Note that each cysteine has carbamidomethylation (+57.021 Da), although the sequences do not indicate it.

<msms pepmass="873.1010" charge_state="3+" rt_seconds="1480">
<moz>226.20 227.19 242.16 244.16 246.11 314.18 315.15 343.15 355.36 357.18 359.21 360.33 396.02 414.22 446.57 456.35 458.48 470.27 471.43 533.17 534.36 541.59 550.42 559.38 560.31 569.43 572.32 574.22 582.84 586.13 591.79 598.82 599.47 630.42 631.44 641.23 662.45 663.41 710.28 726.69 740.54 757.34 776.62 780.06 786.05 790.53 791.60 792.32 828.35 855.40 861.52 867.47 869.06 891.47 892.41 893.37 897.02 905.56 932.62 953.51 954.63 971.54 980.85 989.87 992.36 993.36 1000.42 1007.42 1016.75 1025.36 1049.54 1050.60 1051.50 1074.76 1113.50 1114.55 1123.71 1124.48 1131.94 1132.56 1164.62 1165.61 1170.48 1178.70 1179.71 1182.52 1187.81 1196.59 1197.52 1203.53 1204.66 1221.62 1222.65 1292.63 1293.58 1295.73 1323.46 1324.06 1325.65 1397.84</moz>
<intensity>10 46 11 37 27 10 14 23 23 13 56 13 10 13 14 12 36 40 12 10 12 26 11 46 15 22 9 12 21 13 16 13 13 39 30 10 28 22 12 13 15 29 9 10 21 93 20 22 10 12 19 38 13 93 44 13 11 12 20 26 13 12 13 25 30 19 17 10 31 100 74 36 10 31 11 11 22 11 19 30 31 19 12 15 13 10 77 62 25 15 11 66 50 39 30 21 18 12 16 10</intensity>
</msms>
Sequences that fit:
1) LIQDVANKANEEAGDGTTCATVLAR (almost certain)
Modified residues: only the fixed ones; Molecular formula: C107H181N33O41S; Monoisotopic mass: 2616.2813 Da; Mass error: -0.1 ppm; Share of listed intensity explained: 52%; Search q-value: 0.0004; Protein's organism: Caenorhabditis elegans; Neutral mass: 2616.281 Da; Stretches of unproven order: Q3-D4, A6-N7, K8-A9, G16-T17, A24-R25
Annotated peaks: 227.19 -> b2, 246.11 -> y2, 359.21 -> y3, 360.33 -> y3 isotope, 458.48 -> y4, 470.27 -> b4, 471.43 -> b4 isotope, 534.36 -> b10^2+, 559.38 -> y5, 560.31 -> y5 isotope, 569.43 -> b5, 582.84 -> y11^2+, 598.82 -> b11^2+, 630.42 -> y6, 790.53 -> y7, 791.60 -> y7 isotope, 867.47 -> precursor-H2O^3+, 891.47 -> y8, 892.41 -> y8 isotope, 905.56 -> b18-H2O^2+, 932.62 -> y18^2+, 953.51 -> b9, 954.63 -> b9 isotope, 1025.36 -> y20^2+, 1049.54 -> y10, 1050.60 -> y10 isotope, 1074.76 -> y21^2+, 1164.62 -> y11, 1165.61 -> y11 isotope, 1221.62 -> y12, 1222.65 -> y12 isotope, 1292.63 -> y13, 1293.58 -> y13 isotope, 1325.65 -> b12

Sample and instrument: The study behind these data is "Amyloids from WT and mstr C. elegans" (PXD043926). Sample origin: Caenorhabditis elegans. The study profiles the amyloid proteome of Caenorhabditis elegans, comparing wild-type (N2) worms with an mstr strain. Amyloids were enriched from young adult worms and analysed by bottom-up proteomics. Cleaved with trypsin. Data were collected with HCD fragmentation on Orbitrap Fusion Lumos. Expect fragment mass errors of up to 0.5 m/z.